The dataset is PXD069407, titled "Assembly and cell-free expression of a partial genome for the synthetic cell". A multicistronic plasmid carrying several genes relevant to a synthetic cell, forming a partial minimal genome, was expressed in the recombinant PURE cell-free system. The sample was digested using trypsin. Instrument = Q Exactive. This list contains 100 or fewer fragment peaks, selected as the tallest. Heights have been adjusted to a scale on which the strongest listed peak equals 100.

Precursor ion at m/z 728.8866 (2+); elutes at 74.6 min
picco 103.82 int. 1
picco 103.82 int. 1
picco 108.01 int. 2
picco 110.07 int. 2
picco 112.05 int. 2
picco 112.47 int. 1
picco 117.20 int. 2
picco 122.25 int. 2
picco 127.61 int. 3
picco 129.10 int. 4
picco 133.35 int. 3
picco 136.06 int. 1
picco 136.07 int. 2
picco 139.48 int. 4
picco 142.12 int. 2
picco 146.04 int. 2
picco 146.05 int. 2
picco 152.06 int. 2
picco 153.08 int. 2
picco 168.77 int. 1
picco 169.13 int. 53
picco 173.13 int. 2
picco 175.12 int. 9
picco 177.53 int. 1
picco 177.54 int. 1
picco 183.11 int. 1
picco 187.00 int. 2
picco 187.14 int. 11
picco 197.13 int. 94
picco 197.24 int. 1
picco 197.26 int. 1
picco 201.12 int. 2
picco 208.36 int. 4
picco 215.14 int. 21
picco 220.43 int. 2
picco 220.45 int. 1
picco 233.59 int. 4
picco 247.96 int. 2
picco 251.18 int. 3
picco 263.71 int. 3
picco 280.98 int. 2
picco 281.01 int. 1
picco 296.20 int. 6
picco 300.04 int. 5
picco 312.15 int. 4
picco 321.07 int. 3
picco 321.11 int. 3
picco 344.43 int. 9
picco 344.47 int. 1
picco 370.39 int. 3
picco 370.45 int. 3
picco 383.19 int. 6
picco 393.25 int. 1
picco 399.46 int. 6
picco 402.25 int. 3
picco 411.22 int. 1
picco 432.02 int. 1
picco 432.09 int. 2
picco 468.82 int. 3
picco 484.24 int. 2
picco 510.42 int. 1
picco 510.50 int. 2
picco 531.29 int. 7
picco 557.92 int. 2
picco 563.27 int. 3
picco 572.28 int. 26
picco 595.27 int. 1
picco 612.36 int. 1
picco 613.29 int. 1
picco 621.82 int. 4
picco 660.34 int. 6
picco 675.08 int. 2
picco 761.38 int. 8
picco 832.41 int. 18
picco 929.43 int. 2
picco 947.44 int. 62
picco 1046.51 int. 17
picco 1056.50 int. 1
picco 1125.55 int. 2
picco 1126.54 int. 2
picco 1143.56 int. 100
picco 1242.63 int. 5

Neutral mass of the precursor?
Evaluating 2 × (m/z − 1.00728) gives 1455.759 Da.

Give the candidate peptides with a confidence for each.
ITVPVDATEEQVR
Conf.: almost certain, 99%
Close rivals: none close

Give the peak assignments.
173.13 internal-TV-CO, 175.12 y1, 183.11 internal-TV-H2O, 187.14 a2, 197.13 b2-H2O, 201.12 internal-TV, 215.14 b2, 296.20 b3-H2O, 312.15 internal-PVD, 383.19 internal-PVDA, 393.25 b4-H2O, 402.25 y3, 484.24 internal-PVDAT, 531.29 y4, 563.27 y10-H2O^2+, 572.28 y10^2+, 621.82 y11^2+, 660.34 y5, 761.38 y6, 832.41 y7, 929.43 y8-H2O, 947.44 y8, 1046.51 y9, 1125.55 y10-H2O, 1126.54 y10-NH3, 1143.56 y10, 1242.63 y11